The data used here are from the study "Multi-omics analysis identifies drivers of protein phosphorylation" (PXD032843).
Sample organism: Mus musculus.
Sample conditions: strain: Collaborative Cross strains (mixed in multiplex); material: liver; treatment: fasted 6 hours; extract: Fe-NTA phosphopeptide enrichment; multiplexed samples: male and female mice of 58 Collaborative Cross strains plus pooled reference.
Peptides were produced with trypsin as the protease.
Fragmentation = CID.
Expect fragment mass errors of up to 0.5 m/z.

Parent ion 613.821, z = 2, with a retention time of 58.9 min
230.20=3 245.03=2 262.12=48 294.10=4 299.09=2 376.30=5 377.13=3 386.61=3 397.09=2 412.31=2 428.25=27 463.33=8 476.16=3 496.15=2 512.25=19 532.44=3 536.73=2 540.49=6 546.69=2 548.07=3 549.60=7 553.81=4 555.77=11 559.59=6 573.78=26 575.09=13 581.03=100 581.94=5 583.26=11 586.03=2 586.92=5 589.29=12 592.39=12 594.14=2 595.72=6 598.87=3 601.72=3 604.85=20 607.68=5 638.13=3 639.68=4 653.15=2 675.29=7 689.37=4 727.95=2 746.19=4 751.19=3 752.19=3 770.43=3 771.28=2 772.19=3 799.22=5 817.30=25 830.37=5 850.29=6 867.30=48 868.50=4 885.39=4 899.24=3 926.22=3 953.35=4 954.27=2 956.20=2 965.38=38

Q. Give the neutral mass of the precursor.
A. A neutral mass of 1225.627 Da follows from (m/z − 1.00728) × 2.

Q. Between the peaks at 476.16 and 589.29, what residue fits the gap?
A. Measured gap 113.13 versus residue mass 113.08: a match to leucine or isoleucine (L/I).

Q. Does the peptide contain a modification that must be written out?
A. Reportable modification: yes; a TMT 6/10/11-plex tag on the N-terminus and phosphorylation on S1.

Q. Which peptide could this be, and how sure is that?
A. [TMT6plex]-S[Phospho]LQLVDSR
Est. probability: 99%
Runners-up: none found

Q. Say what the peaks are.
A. 262.12 [y2], 476.16 [y4], 589.29 [y5], 830.37 [y7], 397.09 [b1], 638.13 [b3], 751.19 [b4], 850.29 [b5], 965.38 [b6], 245.03 [y2-17], 412.31 [b2-98], 653.15 [b4-98], 867.30 [b6-98], 604.85 [prec-18^2+], 868.50 [b6-98 13C]